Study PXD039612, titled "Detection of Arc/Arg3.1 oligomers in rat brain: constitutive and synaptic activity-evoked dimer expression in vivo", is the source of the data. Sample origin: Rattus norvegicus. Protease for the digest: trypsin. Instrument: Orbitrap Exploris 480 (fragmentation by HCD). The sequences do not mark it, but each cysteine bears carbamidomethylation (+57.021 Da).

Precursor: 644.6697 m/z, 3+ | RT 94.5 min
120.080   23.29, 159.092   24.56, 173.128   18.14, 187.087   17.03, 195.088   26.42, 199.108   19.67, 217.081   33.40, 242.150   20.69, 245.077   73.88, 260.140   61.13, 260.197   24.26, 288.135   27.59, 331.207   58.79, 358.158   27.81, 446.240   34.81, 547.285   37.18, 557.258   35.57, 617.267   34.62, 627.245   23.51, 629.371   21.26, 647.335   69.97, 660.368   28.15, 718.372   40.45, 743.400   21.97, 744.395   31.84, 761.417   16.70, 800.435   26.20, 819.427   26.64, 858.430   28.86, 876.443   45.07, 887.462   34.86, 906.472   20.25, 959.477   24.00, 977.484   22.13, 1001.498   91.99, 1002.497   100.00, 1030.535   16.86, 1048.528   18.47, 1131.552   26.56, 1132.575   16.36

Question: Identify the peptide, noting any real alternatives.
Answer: DELQALLTATGTAGSQDIK
Certainty: secure

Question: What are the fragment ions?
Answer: a2 217.081, b2 245.077, y2 260.197, b3 358.158, b5 557.258, y6 647.335, y7 718.372, y8 819.427, y9-H2O 858.430, y9 876.443, y10-H2O 959.477, y10 977.484, y11 1048.528, y12-H2O 1131.552

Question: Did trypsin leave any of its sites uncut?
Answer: No site was missed.